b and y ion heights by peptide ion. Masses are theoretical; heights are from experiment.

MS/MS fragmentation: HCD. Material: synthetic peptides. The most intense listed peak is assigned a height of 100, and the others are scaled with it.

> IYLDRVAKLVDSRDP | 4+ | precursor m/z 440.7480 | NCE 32
116.071	9	y(1)
231.098	1	y(2)
277.155	10	b(2)
344.667	2	y(6)++
387.199	2	y(3)
391.245	2	b(10)+++
401.209	2	y(7)++
419.242	4	y(11)+++
457.584	4	y(12)+++
465.256	4	y(8)++
474.231	72	y(4)
480.287	36	b(8)++
495.279	39	y(13)+++
500.775	2	y(9)++
549.634	58	y(14)+++
550.309	19	y(10)++
589.258	100	y(5)
628.359	7	y(11)++
685.873	19	y(12)++
688.326	74	y(6)
742.415	17	y(13)++
801.410	27	y(7)
929.505	3	y(8)
959.567	4	b(8)

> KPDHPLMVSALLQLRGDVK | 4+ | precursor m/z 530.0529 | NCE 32
147.113	34	y(1)
246.181	100	y(2)
288.150	8	b(5)++
344.692	39	b(6)++
410.213	27	b(7)++
418.230	4	y(4)
459.747	11	b(8)++
464.782	10	y(8)++
478.241	53	b(4)
503.263	7	b(9)++
521.324	14	y(9)++
538.781	9	b(10)++
547.324	9	y(15)+++
556.843	17	y(10)++
574.331	7	y(5)
575.294	5	b(5)
593.010	8	y(16)+++
595.324	7	b(11)++
600.359	73	y(11)++
631.352	3	y(17)+++
649.893	41	y(12)++
651.866	3	b(12)++
657.700	8	b(18)+++
663.703	21	y(18)+++
687.415	11	y(6)
688.378	17	b(6)
715.413	59	y(13)++
771.955	11	y(14)++
815.473	22	y(7)
819.418	23	b(7)
820.482	25	y(15)++
918.487	4	b(8)
928.557	21	y(8)
936.512	5	b(17)++
1041.641	8	y(9)
1076.556	7	b(10)
1112.679	3	y(10)
1189.640	2	b(11)
1199.711	15	y(11)
1302.724	3	b(12)

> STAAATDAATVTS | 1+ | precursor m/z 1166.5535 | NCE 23
260.124	1	b(3)
331.161	4	b(4)
402.198	10	b(5)
407.214	2	y(4)
478.251	2	y(5)
503.246	10	b(6)
549.288	4	y(6)
618.273	32	b(7)
664.315	6	y(7)
689.310	63	b(8)
760.347	100	b(9)
765.362	10	y(8)
836.400	6	y(9)
861.395	81	b(10)
907.437	4	y(10)
960.463	80	b(11)
978.474	3	y(11)
1061.511	53	b(12)

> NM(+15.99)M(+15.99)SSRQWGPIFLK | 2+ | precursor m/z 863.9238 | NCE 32
147.113	69	y(1)
260.197	64	y(2)
262.086	30	b(2)
407.265	100	y(3)
555.726	44	b(9)++
604.253	58	b(10)++
617.402	25	y(5)
660.795	32	b(11)++
674.424	41	y(6)
733.385	6	y(12)++
734.329	28	b(12)++
860.503	8	y(7)
867.345	8	b(7)
1053.424	25	b(8)
1110.446	40	b(9)
1144.663	6	y(9)
1231.695	8	y(10)
1318.727	9	y(11)
1320.582	21	b(11)
1467.651	11	b(12)

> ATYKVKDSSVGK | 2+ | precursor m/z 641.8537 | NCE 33
147.113	23	y(1)
173.092	17	b(2)
204.134	80	y(2)
303.203	14	y(3)
390.235	9	y(4)
464.250	8	b(4)
474.280	27	y(9)++
477.267	36	y(5)
490.756	3	b(9)++
555.811	50	y(10)++
563.319	37	b(5)
592.294	36	y(6)
606.335	24	y(11)++
720.389	71	y(7)
806.441	9	b(7)
819.457	100	y(8)
947.552	39	y(9)
980.505	7	b(9)
1079.573	14	b(10)
1110.615	17	y(10)
1136.595	6	b(11)

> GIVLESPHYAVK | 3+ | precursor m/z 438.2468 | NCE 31
147.113	60	y(1)
159.113	3	y(3)++
171.113	87	b(2)
246.181	19	y(2)
270.181	24	b(3)
309.174	19	y(5)++
317.218	18	y(3)
357.700	33	y(6)++
401.216	49	y(7)++
465.738	32	y(8)++
480.282	30	y(4)
522.280	64	y(9)++
571.814	15	y(10)++
617.341	29	y(5)
696.393	2	b(7)
714.393	76	y(6)
801.425	78	y(7)
930.468	100	y(8)
996.515	4	b(9)
1043.552	16	y(9)

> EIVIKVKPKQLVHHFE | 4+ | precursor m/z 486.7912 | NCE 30
148.060	40	y(1)
243.134	13	b(2)
285.127	14	y(4)++
295.129	46	y(2)
334.661	5	y(5)++
342.202	4	b(3)
378.873	13	y(9)+++
391.203	3	y(6)++
421.572	2	y(10)+++
432.188	37	y(3)
454.594	4	y(11)+++
455.233	2	y(7)++
455.286	2	b(4)
497.293	62	y(12)+++
518.350	8	b(9)++
519.280	3	y(8)++
534.987	78	y(13)+++
550.679	3	b(14)+++
567.806	57	y(9)++
568.010	100	y(14)+++
569.247	51	y(4)
599.701	32	b(15)+++
605.705	11	y(15)+++
631.854	16	y(10)++
668.315	16	y(5)
681.388	35	y(11)++
745.436	50	y(12)++
756.985	3	b(13)++
781.399	11	y(6)
801.978	8	y(13)++
909.458	4	y(7)
1134.605	7	y(9)

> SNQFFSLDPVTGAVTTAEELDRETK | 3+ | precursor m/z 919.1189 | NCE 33
147.113	3	y(1)
202.082	29	b(2)
248.160	6	y(2)
330.141	62	b(3)
377.203	2	y(3)
477.209	27	b(4)
533.304	19	y(4)
596.296	3	y(10)++
624.278	6	b(5)
646.820	3	y(11)++
648.331	5	y(5)
696.354	2	y(12)++
711.310	2	b(6)
731.873	2	y(13)++
760.384	7	y(14)++
761.415	8	y(6)
810.907	18	y(15)++
860.442	4	y(16)++
890.458	7	y(7)
908.968	100	y(17)++
939.421	1	b(8)
966.481	24	y(18)++
1019.500	8	y(8)
1023.023	9	y(19)++
1066.540	22	y(20)++
1090.537	9	y(9)
1140.074	16	y(21)++
1191.585	12	y(10)
1213.608	7	y(22)++
1292.633	27	y(11)
1293.611	14	b(12)
1391.701	14	y(12)
1462.738	6	y(13)
1463.717	3	b(14)
1519.760	16	y(14)
1620.807	16	y(15)
1719.876	2	y(16)
1816.929	6	y(17)
1931.956	1	y(18)